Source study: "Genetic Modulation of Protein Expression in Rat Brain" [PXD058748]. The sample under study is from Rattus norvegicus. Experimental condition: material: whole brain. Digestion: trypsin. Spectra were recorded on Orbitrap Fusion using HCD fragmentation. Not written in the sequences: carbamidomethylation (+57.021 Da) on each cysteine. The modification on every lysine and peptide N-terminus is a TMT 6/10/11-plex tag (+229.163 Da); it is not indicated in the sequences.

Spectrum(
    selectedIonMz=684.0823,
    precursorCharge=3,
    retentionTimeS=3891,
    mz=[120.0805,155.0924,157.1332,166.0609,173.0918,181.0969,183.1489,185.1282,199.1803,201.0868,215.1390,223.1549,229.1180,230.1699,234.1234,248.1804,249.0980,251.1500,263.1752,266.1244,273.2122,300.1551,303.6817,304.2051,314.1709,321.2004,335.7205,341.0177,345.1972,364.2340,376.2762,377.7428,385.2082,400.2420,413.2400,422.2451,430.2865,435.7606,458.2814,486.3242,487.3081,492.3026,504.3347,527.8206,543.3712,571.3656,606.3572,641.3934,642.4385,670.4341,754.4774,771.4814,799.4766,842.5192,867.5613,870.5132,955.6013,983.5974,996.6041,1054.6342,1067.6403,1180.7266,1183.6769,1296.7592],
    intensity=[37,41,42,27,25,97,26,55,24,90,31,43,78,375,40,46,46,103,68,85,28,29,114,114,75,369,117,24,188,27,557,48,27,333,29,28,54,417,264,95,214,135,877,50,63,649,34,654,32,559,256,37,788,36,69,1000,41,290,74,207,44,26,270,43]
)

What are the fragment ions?
157.1332 = AL-CO internal, 173.0918 = EA-CO internal, 185.1282 = AL internal, 201.0868 = EA internal, 223.1549 = LH-CO internal, 229.1180 = VE internal, 230.1699 = tag ion, 251.1500 = LH internal, 266.1244 = HQ internal, 300.1551 = VEA internal, 314.1709 = EAL internal, 321.2004 = y3²⁺, 345.1972 = b1, 364.2340 = ILH internal, 376.2762 = y1, 377.7428 = y4²⁺, 385.2082 = EALA internal, 413.2400 = LVEA internal, 430.2865 = a2, 458.2814 = b2, 486.3242 = y2-H2O, 487.3081 = y2-NH3, 504.3347 = y2, 543.3712 = a3, 571.3656 = b3, 641.3934 = y3, 642.4385 = a4, 670.4341 = b4, 754.4774 = y4, 771.4814 = a5, 799.4766 = b5, 842.5192 = a6, 867.5613 = y5, 870.5132 = b6, 955.6013 = a7, 983.5974 = b7, 996.6041 = y6, 1054.6342 = b8, 1067.6403 = y7, 1180.7266 = y8, 1183.6769 = b9, 1296.7592 = b10

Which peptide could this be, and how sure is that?
DLLVEALAEILHQK
Conf.: almost certain
Alternatives: none in contention

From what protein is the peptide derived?
DOP1 leucine zipper like protein B (Dop1b, A0ABK0LFK5), residues 334 to 347; it is shared, with other genes numbering 1.

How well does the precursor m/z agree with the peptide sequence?
Calculated m/z: 684.0819; error: +0.5 ppm.

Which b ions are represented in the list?
b1, b2, b3, b4, b5, b6, b7, b8, b9 and b10.